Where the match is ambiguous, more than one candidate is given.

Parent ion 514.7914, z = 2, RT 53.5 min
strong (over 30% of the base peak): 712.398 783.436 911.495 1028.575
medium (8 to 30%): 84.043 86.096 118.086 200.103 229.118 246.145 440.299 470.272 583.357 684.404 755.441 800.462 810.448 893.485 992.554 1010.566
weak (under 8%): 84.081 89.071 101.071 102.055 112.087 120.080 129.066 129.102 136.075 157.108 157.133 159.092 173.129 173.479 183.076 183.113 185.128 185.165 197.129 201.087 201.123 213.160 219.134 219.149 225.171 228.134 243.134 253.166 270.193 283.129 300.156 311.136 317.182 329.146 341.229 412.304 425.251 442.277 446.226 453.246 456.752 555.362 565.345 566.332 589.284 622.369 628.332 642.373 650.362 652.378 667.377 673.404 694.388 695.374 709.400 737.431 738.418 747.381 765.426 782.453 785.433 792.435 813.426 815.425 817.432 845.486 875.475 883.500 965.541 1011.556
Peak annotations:
118.086,y1
246.145,y2
317.182,y3
446.226,y4
270.193,b2
341.229,b3
470.272,b4
583.357,b5
712.398,b6
783.436,b7
911.495,b8
228.134,y2-H2O
229.118,y2-NH3
300.156,y3-NH3
253.166,b2-NH3
453.246,b4-NH3
565.345,b5-H2O
566.332,b5-NH3
694.388,b6-H2O
695.374,b6-NH3
765.426,b7-H2O
893.485,b8-H2O
442.277,a4
555.362,a5
684.404,a6
755.441,a7
883.500,a8
1028.575,prec
157.133,int. LA-CO
183.076,int. AE-H2O
185.128,int. LA
200.103,int. AQ
201.087,int. AE
243.134,int. EL
311.136,int. EAQ-H2O
329.146,int. EAQ
86.096,Imm-L/I
101.071,Imm-Q
102.055,Imm-E
112.087,Imm-R-NH3
Top hit: RLAELEAQV
Match confidence: 0.99
Mods: none
Monoisotopic mass: 1027.5662 Da
Precursor error: +2.0 ppm
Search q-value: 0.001
Source protein: Fas-binding factor 1 (FBF1, Q8TES7)
Location: 589-597
Protein's organism: Homo sapiens
Observed mass: 1027.568 Da
Residues whose order the peaks leave open: R1-L2

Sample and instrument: The sample was sourced from Homo sapiens. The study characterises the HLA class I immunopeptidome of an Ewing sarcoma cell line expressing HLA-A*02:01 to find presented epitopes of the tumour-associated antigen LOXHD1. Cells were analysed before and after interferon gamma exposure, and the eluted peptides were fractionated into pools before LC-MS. Conditions of this sample: run type: fraction series; strain: SK-N-MC expressing HLA-A*02:01; material: cells; health: Ewing sarcoma; treatment: untreated; extract: HLA class I peptides (bb7.2 immunoprecipitation); fraction: 8. A protease was not used on the sample before the peptides were measured. Acquisition instrument: Orbitrap Fusion.